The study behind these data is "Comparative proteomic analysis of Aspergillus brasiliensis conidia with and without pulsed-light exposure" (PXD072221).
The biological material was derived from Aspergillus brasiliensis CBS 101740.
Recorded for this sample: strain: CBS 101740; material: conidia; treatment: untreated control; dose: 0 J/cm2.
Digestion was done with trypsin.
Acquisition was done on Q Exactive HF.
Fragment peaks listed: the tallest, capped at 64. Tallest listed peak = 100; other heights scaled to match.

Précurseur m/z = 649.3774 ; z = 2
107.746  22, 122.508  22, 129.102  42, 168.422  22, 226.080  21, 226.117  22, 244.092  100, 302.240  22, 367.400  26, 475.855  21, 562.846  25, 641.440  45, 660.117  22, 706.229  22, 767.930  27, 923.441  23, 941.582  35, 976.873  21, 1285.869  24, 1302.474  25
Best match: DQLTAQPVAVKK
Match confidence: probable
Modified residues: none | Chemical formula: C57H100N16O18 | Cleavages seen: 3 of 11 | Organism: Aspergillus brasiliensis | Precursor neutral mass: 1296.740 Da
Peak labels: [(244.092, "b2"), (641.440, "y6"), (129.102, "y1-H2O"), (941.582, "y9"), (226.080, "b2-H2O")]